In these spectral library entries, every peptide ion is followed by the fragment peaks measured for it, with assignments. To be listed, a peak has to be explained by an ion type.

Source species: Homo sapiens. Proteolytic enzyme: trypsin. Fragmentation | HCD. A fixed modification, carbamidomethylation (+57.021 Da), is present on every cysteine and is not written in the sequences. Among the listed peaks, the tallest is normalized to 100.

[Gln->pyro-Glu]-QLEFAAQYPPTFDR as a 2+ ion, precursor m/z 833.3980
120.081 26 immonium F
175.119 18 y1
207.113 4 b2-H2O
225.123 7 b2
277.118 5 int EF
290.145 7 y2
354.165 30 b3
473.238 8 a4
501.235 43 b4
572.270 48 b5
635.318 8 y5
643.311 15 b6
714.358 4 y6-H2O
732.368 100 y6
824.388 5 parent-H2O²⁺
824.886 11 parent-NH3²⁺
895.429 34 y7
1006.464 9 y8-NH3
1023.491 19 y8
1094.525 19 y9
1165.566 13 y10
How sure: very strong, 99%

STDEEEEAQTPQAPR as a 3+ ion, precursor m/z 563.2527
101.071 7 immonium Q
102.055 15 immonium E
161.093 15 a2
171.077 6 b2-H2O
175.119 16 y1
189.087 21 b2
201.087 14 int EA
217.082 7 int TD
241.082 6 int EE-H2O
245.077 12 int DE
259.094 14 int EE
272.172 17 y2
284.663 30 y5²⁺
326.182 6 y3-NH3
335.188 7 y6²⁺
374.120 5 int DEE
471.268 14 y4
568.321 100 y5
669.368 24 y6
779.415 8 y7-H2O
797.427 6 y7
820.282 14 b7
How sure: very strong, 99%

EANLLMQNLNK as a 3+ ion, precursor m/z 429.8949
129.102 32 y1-H2O
130.086 8 y1-NH3
147.113 13 y1
183.076 18 b2-H2O
200.139 18 int NL-CO
228.134 20 int NL
243.108 9 int QN
244.128 10 y2-NH3
260.106 13 int MQ
261.155 34 y2
297.119 100 b3-H2O
315.129 56 b3
374.148 11 int MQN
374.238 18 y3
400.219 19 a4
410.203 33 b4-H2O
428.213 35 b4
471.258 9 y4-NH3
488.283 35 y4
513.305 7 a5
523.287 9 b5-H2O
541.297 10 b5
599.315 38 y5-NH3
616.340 29 y5
730.355 7 y6-NH3
747.380 35 y6
How sure: very strong, 99%

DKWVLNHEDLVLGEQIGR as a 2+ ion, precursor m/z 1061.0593
110.072 21 immonium H
175.120 33 y1
430.208 20 b3
473.283 19 y4
529.277 47 b4
642.361 27 b5
659.346 49 y6
772.432 56 y7
846.457 33 y15²⁺
871.499 27 y8
893.459 30 b7
939.498 36 y16²⁺
984.587 39 y9
1003.547 38 y17²⁺
1052.049 23 parent-H2O²⁺
1052.551 100 parent-NH3²⁺
1099.610 36 y10
1137.532 22 b9
1228.658 55 y11
1349.679 19 b11
1365.713 67 y12
1479.761 76 y13
1592.838 51 y14
How sure: very strong, 99%